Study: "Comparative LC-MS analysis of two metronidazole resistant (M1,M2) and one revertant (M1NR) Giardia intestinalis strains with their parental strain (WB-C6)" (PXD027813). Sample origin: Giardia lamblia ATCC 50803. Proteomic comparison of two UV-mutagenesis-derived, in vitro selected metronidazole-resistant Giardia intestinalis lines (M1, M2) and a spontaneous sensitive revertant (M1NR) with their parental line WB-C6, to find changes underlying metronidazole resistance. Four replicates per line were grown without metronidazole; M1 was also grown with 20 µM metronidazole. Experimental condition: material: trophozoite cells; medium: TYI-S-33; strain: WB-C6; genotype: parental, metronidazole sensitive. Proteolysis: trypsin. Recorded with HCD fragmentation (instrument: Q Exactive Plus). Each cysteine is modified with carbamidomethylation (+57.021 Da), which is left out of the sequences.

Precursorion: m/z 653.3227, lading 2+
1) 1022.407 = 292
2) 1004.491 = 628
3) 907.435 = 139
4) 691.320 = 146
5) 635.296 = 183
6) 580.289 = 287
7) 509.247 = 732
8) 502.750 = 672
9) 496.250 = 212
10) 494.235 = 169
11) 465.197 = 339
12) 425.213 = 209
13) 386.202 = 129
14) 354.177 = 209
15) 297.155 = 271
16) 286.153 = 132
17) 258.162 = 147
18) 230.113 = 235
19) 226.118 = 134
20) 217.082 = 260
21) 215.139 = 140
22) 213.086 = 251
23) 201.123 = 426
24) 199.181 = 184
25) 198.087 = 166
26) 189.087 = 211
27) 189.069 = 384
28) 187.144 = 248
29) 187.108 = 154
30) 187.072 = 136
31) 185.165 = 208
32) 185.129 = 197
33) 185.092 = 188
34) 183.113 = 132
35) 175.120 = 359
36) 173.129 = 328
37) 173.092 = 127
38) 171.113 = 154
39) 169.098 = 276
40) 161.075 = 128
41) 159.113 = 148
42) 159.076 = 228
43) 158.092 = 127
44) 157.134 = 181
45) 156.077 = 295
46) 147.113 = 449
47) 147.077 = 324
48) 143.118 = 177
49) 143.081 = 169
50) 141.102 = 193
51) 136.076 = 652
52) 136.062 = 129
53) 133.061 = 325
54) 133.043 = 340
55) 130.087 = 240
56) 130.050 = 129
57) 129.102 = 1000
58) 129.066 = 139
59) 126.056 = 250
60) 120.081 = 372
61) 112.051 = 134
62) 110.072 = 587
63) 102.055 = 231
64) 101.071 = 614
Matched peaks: 156.08 (y1); 509.25 (y4); 580.29 (y5); 907.44 (y8); 1004.49 (y9); 502.75 (y9^2); 189.07 (b2); 691.32 (y6-17); 494.24 (y9-17^2); 161.08 (a2); 297.16 (int. PAQ); 354.18 (int. PQQ); 425.21 (int. PAQQ); 496.25 (int. PAQQA); 101.07 (imm(Q)); 110.07 (imm(H))
Peptide candidates:
1) GMIPAQQAPQQH | 98%
Modifications: none | Precursor mass error: +1.0 ppm | Share of listed intensity explained: 33% | Bonds covered: 6 of 11 | Source protein: Clathrin heavy chain (GL50803_00102108, A8B515) | Protein's organism: Giardia intestinalis | Precursor neutral mass: 1304.631 Da | Order not shown by the fragments: G1-M2, A5-Q7, P9-Q11